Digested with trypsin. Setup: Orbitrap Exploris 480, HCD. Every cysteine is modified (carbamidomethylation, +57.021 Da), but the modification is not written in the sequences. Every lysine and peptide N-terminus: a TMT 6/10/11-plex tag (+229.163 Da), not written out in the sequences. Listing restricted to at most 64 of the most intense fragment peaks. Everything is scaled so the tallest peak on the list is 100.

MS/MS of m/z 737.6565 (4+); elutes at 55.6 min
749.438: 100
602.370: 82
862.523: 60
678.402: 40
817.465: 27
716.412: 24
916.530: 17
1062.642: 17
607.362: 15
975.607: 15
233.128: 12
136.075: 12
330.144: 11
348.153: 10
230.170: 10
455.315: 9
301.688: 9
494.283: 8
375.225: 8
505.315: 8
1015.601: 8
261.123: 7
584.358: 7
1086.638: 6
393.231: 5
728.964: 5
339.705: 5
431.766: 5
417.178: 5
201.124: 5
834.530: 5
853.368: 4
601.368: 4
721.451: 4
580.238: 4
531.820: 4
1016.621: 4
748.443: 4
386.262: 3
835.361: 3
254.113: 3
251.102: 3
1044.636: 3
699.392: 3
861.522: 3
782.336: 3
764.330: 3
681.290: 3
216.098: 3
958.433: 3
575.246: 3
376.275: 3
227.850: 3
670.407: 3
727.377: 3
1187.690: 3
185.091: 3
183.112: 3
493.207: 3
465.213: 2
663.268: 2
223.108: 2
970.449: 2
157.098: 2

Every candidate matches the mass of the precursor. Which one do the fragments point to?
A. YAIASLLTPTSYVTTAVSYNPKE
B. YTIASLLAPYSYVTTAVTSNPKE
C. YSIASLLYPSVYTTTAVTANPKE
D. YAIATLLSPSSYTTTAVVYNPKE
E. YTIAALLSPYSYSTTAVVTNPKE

The peptide is YTIAALLSPYSYSTTAVVTNPKE (E). Matched b and y ions stand at 6 for A, 9 for B, 6 for C, 9 for D and 17 for E.

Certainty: 99%
Fragment annotation:
749.438 b5
602.370 y3
862.523 b6
678.402 b4
817.465 y5
716.412 y4
916.530 y6
1062.642 b8
607.362 b3
975.607 b7
233.128 int(PY-CO)
136.075 immonium Y
330.144 int(SPY-H2O)
348.153 int(SPY)
230.170 whole tag
455.315 int(PK)
301.688 y3(2+)
494.283 b2
505.315 y2
1015.601 y7
261.123 int(PY)
584.358 y3-H2O
1086.638 y8
393.231 b1
201.124 int(LS)
834.530 a6
251.102 int(YS)
1044.636 b8-H2O
699.392 y4-NH3
216.098 int(TN)
670.407 int(TNPK)
1187.690 y9
185.091 int(SP)
183.112 int(LS-H2O)
223.108 int(YS-CO)
157.098 int(SP-CO)